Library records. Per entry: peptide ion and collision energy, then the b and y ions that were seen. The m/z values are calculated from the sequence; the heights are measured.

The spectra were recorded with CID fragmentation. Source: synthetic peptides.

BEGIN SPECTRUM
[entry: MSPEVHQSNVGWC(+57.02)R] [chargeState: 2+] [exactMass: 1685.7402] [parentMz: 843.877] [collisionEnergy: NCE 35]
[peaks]
316.1326 / 10 b3
335.1496 / 30 y2
405.1842 / 100 b7++
445.1751 / 30 b4
503.7298 / 30 y8++
521.2289 / 50 y3
544.2435 / 40 b5
555.2559 / 20 b10++
572.2593 / 110 y9++
578.2504 / 180 y4
621.7935 / 110 y10++
677.3188 / 60 y5
681.3025 / 120 b6
686.3148 / 20 y11++
734.8411 / 999 y12++
756.8215 / 10 b13++
778.3572 / 90 y13++
791.3617 / 80 y6
809.3610 / 110 b7
878.3937 / 300 y7
896.3931 / 20 b8
1006.4523 / 290 y8
1010.4360 / 50 b9
1109.5044 / 120 b10
1143.5112 / 440 y9
1166.5259 / 40 b11
1242.5796 / 90 y10
1352.6052 / 30 b12
1371.6222 / 20 y11
1468.6750 / 10 y12
END SPECTRUM

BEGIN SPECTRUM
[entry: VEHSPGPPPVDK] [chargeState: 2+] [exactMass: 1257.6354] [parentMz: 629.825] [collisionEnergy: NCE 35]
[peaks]
262.1397 / 30 y2
366.1772 / 150 b3
447.2400 / 20 y9++
453.2092 / 370 b4
458.2609 / 40 y4
515.7695 / 769 y10++
550.2620 / 10 b5
555.3137 / 40 y5
556.7722 / 40 b11++
580.2908 / 50 y11++
607.2834 / 80 b6
652.3665 / 90 y6
704.3362 / 10 b7
709.3879 / 90 y7
801.3890 / 20 b8
806.4407 / 999 y8
893.4727 / 410 y9
997.5101 / 80 b10
1030.5316 / 60 y10
1112.5371 / 80 b11
END SPECTRUM

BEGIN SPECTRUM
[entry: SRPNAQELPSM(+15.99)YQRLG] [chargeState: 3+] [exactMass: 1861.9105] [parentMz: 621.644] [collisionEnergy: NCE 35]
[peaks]
189.1234 / 10 y2
228.1217 / 20 b4++
244.1404 / 20 b2
327.6695 / 20 b6++
345.2245 / 130 y3
392.1908 / 200 b7++
435.7105 / 20 y7++
448.7329 / 929 b8++
455.2361 / 20 b4
473.2831 / 70 y4
484.2369 / 999 y8++
497.2592 / 60 b9++
526.2732 / 40 b5
540.7753 / 190 b10++
605.3002 / 80 y10++
614.2930 / 20 b11++
636.3464 / 60 y5
654.3318 / 40 b6
669.3295 / 60 y11++
695.8246 / 60 b12++
704.8481 / 20 y12++
759.8539 / 390 b13++
761.8696 / 30 y13++
783.3818 / 180 y6
810.3959 / 90 y14++
837.9045 / 569 b14++
870.4138 / 50 y7
888.4465 / 30 y15++
894.4465 / 10 b15++
896.4584 / 400 b8
967.4666 / 579 y8
1080.5507 / 20 y9
END SPECTRUM

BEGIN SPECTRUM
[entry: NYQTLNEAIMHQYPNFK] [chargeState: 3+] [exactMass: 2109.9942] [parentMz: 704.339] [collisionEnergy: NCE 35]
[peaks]
278.1135 / 60 b2
406.1721 / 60 b3
505.2769 / 10 y4
507.2198 / 30 b4
532.7527 / 20 y8++
620.3038 / 20 b5
624.8134 / 40 y10++
658.3086 / 20 b11++
668.3402 / 30 y5
689.3347 / 80 y11++
746.3561 / 200 y12++
802.8981 / 180 y13++
803.8696 / 60 b13++
853.4219 / 559 y14++
863.3893 / 20 b7
909.4174 / 180 b15++
917.4512 / 999 y15++
933.4577 / 10 y7
934.4265 / 30 b8
982.9516 / 10 b16++
998.9829 / 20 y16++
END SPECTRUM

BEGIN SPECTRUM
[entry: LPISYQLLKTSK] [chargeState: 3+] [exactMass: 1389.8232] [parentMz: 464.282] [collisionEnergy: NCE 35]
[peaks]
211.1441 / 125 b2
335.1925 / 31 y3
409.2607 / 31 y7++
411.2602 / 31 b4
490.7924 / 94 y8++
534.3084 / 780 y9++
574.3235 / 62 b5
576.3715 / 62 y5
590.8505 / 874 y10++
622.8661 / 62 b11++
639.3768 / 999 y11++
702.3821 / 31 b6
END SPECTRUM